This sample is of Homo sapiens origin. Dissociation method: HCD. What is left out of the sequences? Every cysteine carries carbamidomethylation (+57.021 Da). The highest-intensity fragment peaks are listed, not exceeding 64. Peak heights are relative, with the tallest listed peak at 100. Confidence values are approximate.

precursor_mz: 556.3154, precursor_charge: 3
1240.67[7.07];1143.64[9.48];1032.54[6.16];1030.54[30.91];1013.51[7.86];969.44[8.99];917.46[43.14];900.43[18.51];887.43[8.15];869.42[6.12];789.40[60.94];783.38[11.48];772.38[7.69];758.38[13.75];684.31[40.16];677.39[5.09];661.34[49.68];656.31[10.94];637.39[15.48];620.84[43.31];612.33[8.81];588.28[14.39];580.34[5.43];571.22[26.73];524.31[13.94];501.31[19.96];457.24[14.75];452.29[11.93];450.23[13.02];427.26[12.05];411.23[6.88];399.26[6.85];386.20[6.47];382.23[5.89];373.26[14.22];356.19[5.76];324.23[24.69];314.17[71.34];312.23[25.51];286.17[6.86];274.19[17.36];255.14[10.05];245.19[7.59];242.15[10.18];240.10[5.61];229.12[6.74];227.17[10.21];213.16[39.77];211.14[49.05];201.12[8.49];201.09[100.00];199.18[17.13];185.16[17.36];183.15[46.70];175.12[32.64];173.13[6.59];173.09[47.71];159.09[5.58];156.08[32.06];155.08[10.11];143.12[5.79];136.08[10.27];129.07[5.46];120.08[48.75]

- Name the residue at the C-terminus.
  Residue: arginine (R).

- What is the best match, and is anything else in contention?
  AELLPLLQQCQVVR
Confidence in the match: very high
Also possible: nothing close

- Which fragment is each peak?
  201.09 b_2, 314.17 b_3, 789.40 y_6, 661.34 y_5, 211.14 int LP, 173.09 a_2, 183.15 int LP-CO, 620.84 y_10++, 917.46 y_7, 175.12 y_1, 1030.54 y_8, 324.23 int LLP, 501.31 y_4, 900.43 y_7-NH3, 274.19 y_2, 199.18 int LL-CO, 637.39 b_6, 373.26 y_3, 524.31 b_5, 427.26 b_4, 452.29 int PLLQ, 227.17 int LL, 242.15 int LQ, 612.33 y_10-NH3++, 1013.51 y_8-NH3, 772.38 y_6-NH3, 1240.67 y_10, 286.17 a_3, 399.26 a_4, 580.34 int PLLQQ, 677.39 y_11++

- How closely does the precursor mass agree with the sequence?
  The mass error is +0.5 ppm, as the calculated m/z is 556.3151.

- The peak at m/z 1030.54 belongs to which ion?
  It is y_8 at m/z 1030.54: the last 8 residues (LQQCQVVR), charge 1+.

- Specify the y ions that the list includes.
  y1, y2, y3, y4, y5, y6, y7, y8, y10 and y11.

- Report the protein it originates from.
  Ribonuclease inhibitor (RNH1, P13489), residues 21 to 34.